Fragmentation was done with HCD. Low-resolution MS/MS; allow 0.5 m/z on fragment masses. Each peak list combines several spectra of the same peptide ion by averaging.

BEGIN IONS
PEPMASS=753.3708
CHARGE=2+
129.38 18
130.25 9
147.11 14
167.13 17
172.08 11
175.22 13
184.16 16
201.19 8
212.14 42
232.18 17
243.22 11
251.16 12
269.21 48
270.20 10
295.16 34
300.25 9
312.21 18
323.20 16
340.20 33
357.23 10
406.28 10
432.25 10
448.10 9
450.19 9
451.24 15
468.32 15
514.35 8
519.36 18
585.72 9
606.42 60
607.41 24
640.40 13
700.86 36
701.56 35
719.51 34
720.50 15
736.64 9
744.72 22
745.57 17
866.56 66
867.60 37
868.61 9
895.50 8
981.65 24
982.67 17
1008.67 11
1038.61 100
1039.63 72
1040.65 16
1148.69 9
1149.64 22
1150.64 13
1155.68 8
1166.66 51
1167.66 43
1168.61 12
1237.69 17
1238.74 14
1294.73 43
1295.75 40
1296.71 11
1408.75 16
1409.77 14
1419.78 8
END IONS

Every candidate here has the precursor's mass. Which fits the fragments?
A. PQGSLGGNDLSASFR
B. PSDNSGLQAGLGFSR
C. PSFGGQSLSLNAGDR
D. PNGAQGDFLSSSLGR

Selected: D, PNGAQGDFLSSSLGR. Match counts for b and y ions: 3 for A, 4 for B, 2 for C and 18 for D.

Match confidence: very strong
Identified fragments:
| m/z | ion |
|---|---|
| 175.22 | y1 +R |
| 232.18 | y2 +G |
| 432.25 | y4 +SL |
| 519.36 | y5 +S |
| 606.42 | y6 +S |
| 719.51 | y7 +L |
| 866.56 | y8 +F |
| 981.65 | y9 +D |
| 1038.61 | y10 +G |
| 1166.66 | y11 +Q |
| 1237.69 | y12 +A |
| 1294.73 | y13 +G |
| 1408.75 | y14 +N |
| 212.14 | b2 +PN |
| 269.21 | b3 +G |
| 340.20 | b4 +A |
| 468.32 | b5 +Q |
| 640.40 | b7 +GD |
| 1148.69 | y11-H2O |
| 1149.64 | y11-NH3 |
| 251.16 | b3-H2O |
| 323.20 | b4-NH3 |
| 450.19 | b5-H2O |
| 451.24 | b5-NH3 |
| 184.16 | a2 |
| 312.21 | a4 |
| 744.72 | precursor-H2O²⁺ |
| 607.41 | y6 13C |
| 720.50 | y7 13C |
| 867.60 | y8 13C |
| 982.67 | y9 13C |
| 1039.63 | y10 13C |
| 1150.64 | y11-NH3 13C |
| 1167.66 | y11 13C |
| 1238.74 | y12 13C |
| 1295.75 | y13 13C |
| 1409.77 | y14 13C |